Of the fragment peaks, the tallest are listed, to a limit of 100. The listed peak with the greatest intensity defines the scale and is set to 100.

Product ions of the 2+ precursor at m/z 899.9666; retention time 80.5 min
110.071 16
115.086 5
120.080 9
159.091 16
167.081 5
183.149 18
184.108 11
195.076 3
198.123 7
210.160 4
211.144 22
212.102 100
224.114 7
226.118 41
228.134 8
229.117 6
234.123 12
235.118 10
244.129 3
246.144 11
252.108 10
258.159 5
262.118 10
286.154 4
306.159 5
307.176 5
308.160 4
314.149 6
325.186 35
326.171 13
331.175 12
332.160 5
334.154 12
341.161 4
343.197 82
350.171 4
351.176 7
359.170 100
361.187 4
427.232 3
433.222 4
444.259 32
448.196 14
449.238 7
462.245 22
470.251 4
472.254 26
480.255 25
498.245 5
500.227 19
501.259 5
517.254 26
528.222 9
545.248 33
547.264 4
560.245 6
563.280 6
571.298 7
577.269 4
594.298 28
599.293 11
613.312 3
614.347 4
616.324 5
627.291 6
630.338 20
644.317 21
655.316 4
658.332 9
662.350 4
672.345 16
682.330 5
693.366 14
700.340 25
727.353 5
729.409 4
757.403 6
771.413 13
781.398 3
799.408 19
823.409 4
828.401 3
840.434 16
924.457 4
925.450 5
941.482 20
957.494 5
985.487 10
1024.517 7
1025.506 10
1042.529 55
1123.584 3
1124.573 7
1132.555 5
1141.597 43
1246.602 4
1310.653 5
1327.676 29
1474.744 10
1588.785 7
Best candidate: IPNFWVTTFVNHPQV - 99%
Molecular formula: C87H123N21O21
Theoretical neutral mass: 1797.9202 Da
Mass error: -0.9 ppm
Cleavages seen: 12 of 14
Source protein: Protein SET (SET, Q01105)
Protein's organism: Homo sapiens
Peak annotations: [(110.071, "Imm-H"), (120.080, "Imm-F"), (159.091, "Imm-W"), (183.149, "a_2+"), (184.108, "PN-CO internal"), (198.123, "PQ-CO internal"), (211.144, "b_2+"), (212.102, "PN internal"), (224.114, "NH-CO internal"), (226.118, "PQ internal"), (228.134, "y_2-H2O+"), (229.117, "y_2-NH3+"), (234.123, "NF-CO internal"), (235.118, "HP internal"), (246.144, "y_2+"), (252.108, "NH internal"), (258.159, "WV-CO internal"), (262.118, "NF internal"), (286.154, "WV internal"), (306.159, "FW-CO internal"), (307.176, "b_3-H2O+"), (308.160, "b_3-NH3+"), (325.186, "b_3+"), (326.171, "y_3-NH3+"), (332.160, "TTF-H2O internal"), (334.154, "FW internal"), (343.197, "y_3+"), (350.171, "TTF internal"), (351.176, "VNH internal"), (359.170, "PNF internal"), (361.187, "FVN internal"), (433.222, "FWV internal"), (444.259, "a_4+"), (448.196, "NFW internal"), (449.238, "VTTF internal"), (462.245, "y_4-H2O+"), (472.254, "b_4+"), (480.255, "y_4+"), (498.245, "FVNH internal"), (545.248, "PNFW internal"), (547.264, "NFWV internal"), (571.298, "y_10++"), (577.269, "y_5-NH3+"), (594.298, "y_5+"), (630.338, "a_5+"), (644.317, "PNFWV internal"), (658.332, "b_5+"), (693.366, "y_6+"), (729.409, "a_6+"), (757.403, "b_6+"), (823.409, "y_7-NH3+"), (840.434, "y_7+"), (924.457, "y_8-NH3+"), (941.482, "y_8+"), (1024.517, "y_9-H2O+"), (1025.506, "y_9-NH3+"), (1042.529, "y_9+"), (1123.584, "y_10-H2O+"), (1124.573, "y_10-NH3+"), (1141.597, "y_10+"), (1310.653, "y_11-NH3+"), (1327.676, "y_11+"), (1474.744, "y_12+"), (1588.785, "y_13+")]

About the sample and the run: Organism of origin: Homo sapiens. Sample details: clinical group: histologically normal; time: adult; material: B cells; extract: basic reversed-phase peptide fractionation; method: basic reversed-phase fractionation, LTQ Orbitrap Elite; fraction: 15. Spectra were acquired by HCD fragmentation.